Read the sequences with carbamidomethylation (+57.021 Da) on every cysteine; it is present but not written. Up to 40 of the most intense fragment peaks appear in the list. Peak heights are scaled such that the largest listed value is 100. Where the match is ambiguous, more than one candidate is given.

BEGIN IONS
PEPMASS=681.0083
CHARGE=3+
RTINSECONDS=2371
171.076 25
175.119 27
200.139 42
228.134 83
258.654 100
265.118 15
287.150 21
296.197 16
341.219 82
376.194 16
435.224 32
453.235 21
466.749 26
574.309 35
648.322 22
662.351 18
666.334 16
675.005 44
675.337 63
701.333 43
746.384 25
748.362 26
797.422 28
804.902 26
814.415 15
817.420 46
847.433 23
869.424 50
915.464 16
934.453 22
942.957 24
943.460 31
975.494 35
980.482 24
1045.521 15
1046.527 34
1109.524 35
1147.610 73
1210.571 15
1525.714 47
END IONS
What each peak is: 175.119 y(1), 258.654 y(4)²⁺, 287.150 b(2)-NH3, 466.749 y(8)²⁺, 648.322 y(11)²⁺, 675.005 precursor-H2O³⁺, 675.337 precursor-NH3³⁺, 701.333 y(6)-NH3, 746.384 b(6), 748.362 y(13)²⁺, 804.902 y(14)²⁺, 814.415 y(7)-NH3, 817.420 b(7), 869.424 y(15)²⁺, 915.464 y(8)-NH3, 980.482 b(8), 1109.524 b(9), 1210.571 b(10), 1525.714 b(13)
Suggested sequence: FREIAEAYETLSDANRR
Probability correct: 0.99
Chemical formula: C87H137N27O30; Precursor error: +0.3 ppm; Source protein: DnaJ homolog subfamily B member 9 (DNAJB9, Q9UBS3); Species: Homo sapiens; Precursor neutral mass: 2040.003 Da

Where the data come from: The specimen is from Homo sapiens. Proteins were subjected to digestion with trypsin. These are HCD spectra acquired on Orbitrap Fusion Lumos.